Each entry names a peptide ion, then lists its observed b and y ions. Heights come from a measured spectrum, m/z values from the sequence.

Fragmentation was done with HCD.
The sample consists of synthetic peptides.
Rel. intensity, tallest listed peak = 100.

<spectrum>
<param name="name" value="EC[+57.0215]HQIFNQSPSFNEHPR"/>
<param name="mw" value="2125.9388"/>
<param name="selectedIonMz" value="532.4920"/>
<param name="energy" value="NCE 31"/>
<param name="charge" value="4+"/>
<m_z>175.119 272.172 278.103 326.662 328.495 334.645 357.505 400.196 409.231 427.139 443.712 465.200 492.238 529.230 535.754 538.273 555.198 572.746 599.784 652.316 656.805 668.282 799.385 815.350 886.417 929.393 983.469 1070.501</m_z>
<I>6.0 35.0 3.0 3.0 17.0 3.0 2.0 7.0 14.0 5.0 16.0 5.0 100.0 5.0 31.0 9.0 24.0 2.0 3.0 22.0 5.0 26.0 21.0 14.0 27.0 7.0 22.0 5.0</I>
<ann>"y1" "y2" "b4(2+)" "y5(2+)" "y8(3+)" "b5(2+)" "y9(3+)" "y6(2+)" "y3" "b3" "y7(2+)" "b7(2+)" "y8(2+)" "b8(2+)" "y9(2+)" "y4" "b4" "b9(2+)" "y10(2+)" "y5" "y11(2+)" "b5" "y6" "b6" "y7" "b7" "y8" "y9"</ann>
</spectrum>

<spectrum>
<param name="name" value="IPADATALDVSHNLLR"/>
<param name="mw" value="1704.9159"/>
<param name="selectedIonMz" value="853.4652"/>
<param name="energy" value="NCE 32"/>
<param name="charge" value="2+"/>
<m_z>175.119 211.144 282.181 288.203 397.208 401.287 468.245 477.262 515.330 533.804 569.293 619.846 640.330 652.389 653.325 655.365 712.878 739.421 748.397 796.923 838.489 868.441 953.516 967.509 1066.600 1137.637 1238.685 1305.643 1309.722 1418.727 1424.749 1495.786 1592.839</m_z>
<I>19.6 26.1 9.8 8.7 21.7 5.4 14.1 2.2 14.1 3.3 9.8 6.5 19.6 15.2 2.2 10.9 14.1 43.5 9.8 100.0 50.0 9.8 66.3 2.2 55.4 51.1 46.7 3.3 22.8 3.3 17.4 27.2 5.4</I>
<ann>"y1" "b2" "b3" "y2" "b4" "y3" "b5" "y8(2+)" "y4" "y9(2+)" "b6" "y11(2+)" "b7" "y5" "b13(2+)" "y12(2+)" "y13(2+)" "y6" "y14(2+)" "y15(2+)" "y7" "b9" "y8" "b10" "y9" "y10" "y11" "b13" "y12" "b14" "y13" "y14" "y15"</ann>
</spectrum>

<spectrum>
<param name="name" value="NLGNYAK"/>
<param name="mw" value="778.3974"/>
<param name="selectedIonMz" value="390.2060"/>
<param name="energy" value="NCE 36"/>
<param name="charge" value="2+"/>
<m_z>147.113 218.150 228.134 285.156 381.213 495.256 552.278 562.262 665.362</m_z>
<I>90.0 100.0 14.0 13.0 42.0 11.0 65.0 8.0 4.0</I>
<ann>"y1" "y2" "b2" "b3" "y3" "y4" "y5" "b5" "y6"</ann>
</spectrum>

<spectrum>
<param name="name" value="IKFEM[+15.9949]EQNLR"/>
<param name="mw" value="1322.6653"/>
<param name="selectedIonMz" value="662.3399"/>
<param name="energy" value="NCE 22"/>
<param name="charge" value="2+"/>
<m_z>175.119 242.186 288.203 389.255 402.246 518.297 530.305 541.750 605.798 659.347 665.333 794.375 806.383 922.434 935.425 1036.477 1082.494 1149.561</m_z>
<I>12.0 55.0 4.0 14.0 6.0 10.0 10.0 16.0 53.0 10.0 4.0 5.0 18.0 3.0 22.0 2.0 100.0 4.0</I>
<ann>"y1" "b2" "y2" "b3" "y3" "b4" "y4" "y8(2+)" "y9(2+)" "y5" "b5" "b6" "y6" "b7" "y7" "b8" "y8" "b9"</ann>
</spectrum>

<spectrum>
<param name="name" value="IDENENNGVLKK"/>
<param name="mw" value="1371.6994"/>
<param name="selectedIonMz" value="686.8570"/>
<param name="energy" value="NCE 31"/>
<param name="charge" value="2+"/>
<m_z>147.113 229.118 275.208 358.161 388.292 451.259 472.204 487.360 508.280 544.382 572.801 601.246 630.315 658.425 772.468 886.354 901.510 985.422 1015.553 1098.506 1144.596 1259.623</m_z>
<I>37.0 72.0 40.0 18.0 37.0 2.0 8.0 5.0 23.0 23.0 65.0 11.0 100.0 24.0 56.0 7.0 46.0 5.0 54.0 3.0 42.0 45.0</I>
<ann>"y1" "b2" "y2" "b3" "y3" "y8(2+)" "b4" "y4" "y9(2+)" "y5" "y10(2+)" "b5" "y11(2+)" "y6" "y7" "b8" "y8" "b9" "y9" "b10" "y10" "y11"</ann>
</spectrum>